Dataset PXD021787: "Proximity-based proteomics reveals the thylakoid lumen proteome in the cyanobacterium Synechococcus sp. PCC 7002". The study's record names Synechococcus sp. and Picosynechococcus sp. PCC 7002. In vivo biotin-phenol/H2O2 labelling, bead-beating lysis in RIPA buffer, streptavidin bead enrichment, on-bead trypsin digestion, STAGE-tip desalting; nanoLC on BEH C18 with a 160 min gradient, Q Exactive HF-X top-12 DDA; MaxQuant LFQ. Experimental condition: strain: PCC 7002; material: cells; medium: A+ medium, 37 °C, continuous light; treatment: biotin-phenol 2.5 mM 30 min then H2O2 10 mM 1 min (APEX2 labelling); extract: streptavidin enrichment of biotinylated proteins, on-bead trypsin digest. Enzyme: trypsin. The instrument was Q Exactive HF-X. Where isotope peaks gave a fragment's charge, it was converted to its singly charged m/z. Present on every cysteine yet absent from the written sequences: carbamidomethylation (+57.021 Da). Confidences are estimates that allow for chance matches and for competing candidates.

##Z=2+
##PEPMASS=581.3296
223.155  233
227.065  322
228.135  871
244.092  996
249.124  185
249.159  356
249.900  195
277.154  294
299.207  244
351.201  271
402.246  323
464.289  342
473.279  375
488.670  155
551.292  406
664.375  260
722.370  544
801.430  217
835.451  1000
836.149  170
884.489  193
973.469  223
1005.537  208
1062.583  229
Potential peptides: {"VGAVIEELGFK": "very strong, 99%"}
Molecular formula: C54H88N12O16 | Intensity explained: 41% | Protein: 1-deoxy-D-xylulose-5-phosphate synthase (dxs, B1XKC5) | Precursor neutral mass: 1160.645 Da | Order not fixed by the main ion series: G2-A3, G9-K11
Assigned peaks: 351.20: y3, 464.29: y4, 722.37: y6, 835.45: y7, 1062.58: y10, 228.14: b3, 277.15: y2-NH3